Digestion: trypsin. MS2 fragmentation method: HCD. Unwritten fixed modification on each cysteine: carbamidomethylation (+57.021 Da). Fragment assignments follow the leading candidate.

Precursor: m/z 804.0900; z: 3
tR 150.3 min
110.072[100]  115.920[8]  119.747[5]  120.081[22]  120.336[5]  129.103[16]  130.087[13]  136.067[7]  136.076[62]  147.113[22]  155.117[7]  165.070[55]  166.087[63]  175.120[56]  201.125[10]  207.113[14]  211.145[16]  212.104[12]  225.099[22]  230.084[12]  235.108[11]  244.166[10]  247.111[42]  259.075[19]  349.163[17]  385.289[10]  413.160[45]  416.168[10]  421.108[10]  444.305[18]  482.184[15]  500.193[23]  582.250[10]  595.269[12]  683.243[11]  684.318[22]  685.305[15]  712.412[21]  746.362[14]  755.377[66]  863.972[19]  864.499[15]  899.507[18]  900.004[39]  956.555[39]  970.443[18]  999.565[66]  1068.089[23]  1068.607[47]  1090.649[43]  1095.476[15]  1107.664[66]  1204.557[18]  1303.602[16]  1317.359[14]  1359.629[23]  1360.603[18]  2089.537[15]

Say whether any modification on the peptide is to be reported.
Yes. To be listed: oxidation on M1.

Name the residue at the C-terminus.
That is arginine (R).

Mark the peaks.
110.07 imm(H); 1107.66 y9+; 999.57 y18++; 136.08 imm(Y); 175.12 y1+; 413.16 b3+; 1090.65 y9-NH3+; 500.19 b4+; 1068.09 y19++; 225.10 int. HS; 684.32 b6+; 712.41 y12-NH3++; 259.08 b2-NH3+; 863.97 y15++; 970.44 b9+; 1204.56 b11+; 444.31 y3+; 899.51 y16++; 349.16 b3-CH4SO+; 1303.60 b12+; 211.15 int. PL; 482.18 b4-H2O+; 207.11 int. YA-CO; 595.27 b5-H2O+; 212.10 b2-CH4SO+; 235.11 int. YA; 201.13 int. SL

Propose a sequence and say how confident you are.
M(ox)QHSLAGQTYAVPLIQPDLRR
ID confidence: 90%
Alternatives: -

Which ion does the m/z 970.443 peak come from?
m/z 970.443 represents b9+, namely the first 9 residues (MQHSLAGQT), charge 1+.

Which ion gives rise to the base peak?
For m/z 110.072, the assignment is imm(H): the immonium ion of histidine.